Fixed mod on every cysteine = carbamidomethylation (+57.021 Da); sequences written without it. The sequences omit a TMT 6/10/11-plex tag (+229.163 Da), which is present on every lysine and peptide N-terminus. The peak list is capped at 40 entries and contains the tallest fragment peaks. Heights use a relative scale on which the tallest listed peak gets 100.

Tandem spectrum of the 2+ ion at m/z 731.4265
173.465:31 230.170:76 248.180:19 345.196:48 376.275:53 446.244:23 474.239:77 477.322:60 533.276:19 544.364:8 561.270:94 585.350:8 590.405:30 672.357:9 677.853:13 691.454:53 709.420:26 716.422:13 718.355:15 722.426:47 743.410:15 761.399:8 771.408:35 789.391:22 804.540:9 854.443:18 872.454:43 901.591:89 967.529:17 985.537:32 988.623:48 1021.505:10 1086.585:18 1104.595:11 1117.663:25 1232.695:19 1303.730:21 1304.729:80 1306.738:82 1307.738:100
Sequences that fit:
#1 DESPITITK - 90%
Modifications: only the fixed ones
Monoisotopic mass: 1460.8492 Da
Explained intensity: 65%
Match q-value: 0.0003
Species: Chaetomium thermophilum
Neutral mass: 1460.838 Da
Fragment ions:
173.465 31 none
230.170 76 cleaved tag
248.180 19 none
345.196 48 b1
376.275 53 y1
446.244 23 a2
474.239 77 b2
477.322 60 y2
533.276 19 a3
544.364 8 none
561.270 94 b3
585.350 8 none
590.405 30 y3
672.357 9 none
677.853 13 none
691.454 53 y4
709.420 26 none
716.422 13 none
718.355 15 none
722.426 47 precursor-H2O(2+)
743.410 15 a5
761.399 8 none
771.408 35 b5
789.391 22 none
804.540 9 y5
854.443 18 b6-H2O
872.454 43 b6
901.591 89 y6
967.529 17 b7-H2O
985.537 32 b7
988.623 48 y7
1021.505 10 none
1086.585 18 b8
1104.595 11 none
1117.663 25 y8
1232.695 19 none
1303.730 21 none
1304.729 80 none
1306.738 82 none
1307.738 100 none

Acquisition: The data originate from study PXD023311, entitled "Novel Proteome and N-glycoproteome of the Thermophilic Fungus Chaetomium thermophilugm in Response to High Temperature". The biological source of the sample is Thermochaetoides thermophila. The sample: strain: CGMCC 3.17990; material: mycelium; medium: CCM medium; time: 3 days growth; temperature: 30, 50 and 55 °C mixed in one TMT set; fraction: 13. Proteolysis was carried out with trypsin. The measurements used Q Exactive Plus as the mass spectrometer and HCD for fragmentation.